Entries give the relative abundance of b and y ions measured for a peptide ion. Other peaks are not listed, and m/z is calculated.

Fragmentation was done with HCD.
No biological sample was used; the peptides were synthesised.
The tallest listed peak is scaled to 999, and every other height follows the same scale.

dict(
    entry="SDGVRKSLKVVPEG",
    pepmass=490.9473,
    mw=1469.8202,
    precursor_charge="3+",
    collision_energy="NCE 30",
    mzs=[203.066, 205.082, 260.088, 302.135, 365.696, 401.203, 422.238, 486.285, 515.257, 535.819, 585.354, 606.377, 628.366, 633.880, 634.888, 643.352, 692.401, 698.401, 843.468, 971.563, 1070.632],
    intensities=[250, 40, 40, 539, 30, 40, 20, 140, 20, 310, 999, 20, 50, 140, 320, 40, 100, 280, 30, 30, 10],
    ann=["b2", "y2", "b3", "y3", "b7^2", "y4", "b8^2", "b9^2", "b5", "b10^2", "b11^2", "y11^2", "y6", "b12^2", "y12^2", "b6", "y13^2", "b13^2", "b8", "b9", "b10"]
)

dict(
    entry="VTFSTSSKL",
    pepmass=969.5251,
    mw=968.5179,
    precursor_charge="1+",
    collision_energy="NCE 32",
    mzs=[201.123, 260.197, 347.229, 348.192, 434.261, 435.224, 535.309, 622.341, 769.409, 838.430, 870.457],
    intensities=[536, 741, 546, 227, 999, 453, 700, 834, 711, 381, 525],
    ann=["b2", "y2", "y3", "b3", "y4", "b4", "y5", "y6", "y7", "b8", "y8"]
)

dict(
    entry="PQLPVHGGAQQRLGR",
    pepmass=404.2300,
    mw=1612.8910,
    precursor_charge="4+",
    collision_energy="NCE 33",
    mzs=[175.119, 226.119, 232.140, 336.695, 339.203, 345.224, 360.532, 393.555, 414.744, 425.906, 429.235, 436.255, 443.254, 463.600, 471.765, 535.324, 540.294, 589.829, 638.355, 786.426, 942.523],
    intensities=[50, 210, 40, 10, 190, 50, 509, 30, 20, 150, 10, 50, 100, 30, 999, 60, 669, 170, 480, 40, 20],
    ann=["y1", "b2", "y2", "b6^2", "b3", "y3", "y10^3", "y11^3", "y7^2", "y12^3", "b9^2", "b4", "y8^2", "y13^3", "y9^2", "b5", "y10^2", "y11^2", "y12^2", "b8", "y9"]
)

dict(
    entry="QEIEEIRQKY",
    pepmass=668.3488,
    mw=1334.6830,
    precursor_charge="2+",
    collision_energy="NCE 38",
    mzs=[182.081, 258.108, 310.176, 371.193, 438.235, 449.735, 513.764, 539.798, 577.812, 594.336, 604.320, 707.420, 836.462, 965.505, 1026.521, 1078.589, 1207.632],
    intensities=[90, 470, 110, 90, 30, 10, 30, 20, 90, 350, 10, 669, 609, 999, 100, 839, 130],
    ann=["y1", "b2", "y2", "b3", "y3", "b7^2", "b8^2", "y8^2", "b9^2", "y4", "y9^2", "y5", "y6", "y7", "b8", "y8", "y9"]
)

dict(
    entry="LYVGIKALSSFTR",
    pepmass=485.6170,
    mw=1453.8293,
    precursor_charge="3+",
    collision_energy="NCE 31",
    mzs=[175.119, 276.167, 277.155, 423.235, 433.245, 455.261, 510.267, 511.803, 540.314, 589.848, 590.342, 597.299, 671.380, 710.383, 745.461, 781.420, 909.515, 1079.621],
    intensities=[220, 30, 340, 70, 30, 360, 100, 60, 390, 999, 619, 330, 370, 270, 40, 519, 190, 40],
    ann=["y1", "y2", "b2", "y3", "b4", "y8^2", "y4", "y9^2", "y10^2", "y11^2", "b11^2", "y5", "y12^2", "y6", "b7", "y7", "y8", "y10"]
)

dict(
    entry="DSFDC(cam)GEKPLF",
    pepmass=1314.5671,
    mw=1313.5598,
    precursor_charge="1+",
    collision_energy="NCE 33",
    mzs=[203.066, 279.170, 350.135, 376.223, 465.162, 504.318, 625.192, 633.361, 682.214, 690.382, 811.256, 850.413, 939.351, 965.440, 1036.404, 1149.488, 1199.540],
    intensities=[270, 90, 330, 659, 889, 999, 270, 70, 430, 140, 639, 340, 150, 70, 320, 190, 50],
    ann=["b2", "y2", "b3", "y3", "b4", "y4", "b5", "y5", "b6", "y6", "b7", "y7", "b8", "y8", "b9", "b10", "y10"]
)

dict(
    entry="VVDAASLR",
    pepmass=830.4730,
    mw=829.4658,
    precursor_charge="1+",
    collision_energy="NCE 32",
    mzs=[175.119, 199.144, 288.203, 314.171, 385.208, 446.272, 456.245, 517.309],
    intensities=[290, 50, 80, 120, 70, 60, 70, 999],
    ann=["y1", "b2", "y2", "b3", "b4", "y4", "b5", "y5"]
)

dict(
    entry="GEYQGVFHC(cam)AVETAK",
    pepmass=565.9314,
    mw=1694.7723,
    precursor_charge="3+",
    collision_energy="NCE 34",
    mzs=[147.113, 187.071, 218.150, 319.198, 350.135, 448.240, 458.221, 531.755, 581.290, 609.800, 618.346, 673.830, 755.361, 778.376, 915.435, 1062.504, 1218.594],
    intensities=[599, 599, 400, 430, 110, 310, 779, 440, 160, 839, 390, 40, 180, 999, 450, 420, 170],
    ann=["y1", "b2", "y2", "y3", "b3", "y4", "y8^2", "y9^2", "y10^2", "y11^2", "y6", "y12^2", "y13^2", "y7", "y8", "y9", "y11"]
)

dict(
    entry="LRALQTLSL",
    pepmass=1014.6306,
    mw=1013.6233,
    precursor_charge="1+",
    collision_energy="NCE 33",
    mzs=[270.192, 341.230, 454.314, 582.372, 683.420, 796.504, 883.536, 901.547],
    intensities=[80, 50, 70, 40, 60, 40, 100, 999],
    ann=["b2", "b3", "b4", "b5", "b6", "b7", "b8", "y8"]
)